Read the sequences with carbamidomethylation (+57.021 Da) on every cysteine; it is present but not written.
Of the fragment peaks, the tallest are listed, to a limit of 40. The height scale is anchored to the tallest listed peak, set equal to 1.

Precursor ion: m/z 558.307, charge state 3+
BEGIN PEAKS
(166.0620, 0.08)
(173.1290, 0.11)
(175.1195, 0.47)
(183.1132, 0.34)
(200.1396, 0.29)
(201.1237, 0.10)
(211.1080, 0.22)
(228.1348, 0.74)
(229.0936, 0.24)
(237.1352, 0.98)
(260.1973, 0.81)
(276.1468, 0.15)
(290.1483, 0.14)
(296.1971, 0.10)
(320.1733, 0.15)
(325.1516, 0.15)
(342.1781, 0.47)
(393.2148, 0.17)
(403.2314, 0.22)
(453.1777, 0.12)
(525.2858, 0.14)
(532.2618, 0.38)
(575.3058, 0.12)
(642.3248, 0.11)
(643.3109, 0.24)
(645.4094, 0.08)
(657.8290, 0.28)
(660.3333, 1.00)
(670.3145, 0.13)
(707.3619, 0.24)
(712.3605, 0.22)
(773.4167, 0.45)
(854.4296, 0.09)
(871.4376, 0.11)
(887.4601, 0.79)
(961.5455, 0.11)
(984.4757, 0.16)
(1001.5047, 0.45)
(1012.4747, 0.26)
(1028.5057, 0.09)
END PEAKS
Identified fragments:
* 260.20 = y2
* 575.31 = y5
* 712.36 = y6
* 1028.51 = y9
* 525.29 = y14+++
* 237.14 = b2
* 320.17 = b3
* 645.41 = b6
* 961.55 = b9
* 707.36 = b13++
* 296.20 = internal-T(-18.01)VL
Candidate: VHT(-18.01)VLISTQHAEDIK, 0.35; or something unlisted, 0.65

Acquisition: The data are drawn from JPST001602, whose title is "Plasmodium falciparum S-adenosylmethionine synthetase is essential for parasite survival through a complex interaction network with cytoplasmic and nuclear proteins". Sample details: organism: Plasmodium falciparum; strain: NF54; extract: streptavidin pull-down of biotinylated proteins; method: nanoLC-MS/MS Orbitrap Exploris 480 DDA positive mode. Peptides were produced with trypsin as the protease. The spectra were recorded with HCD fragmentation.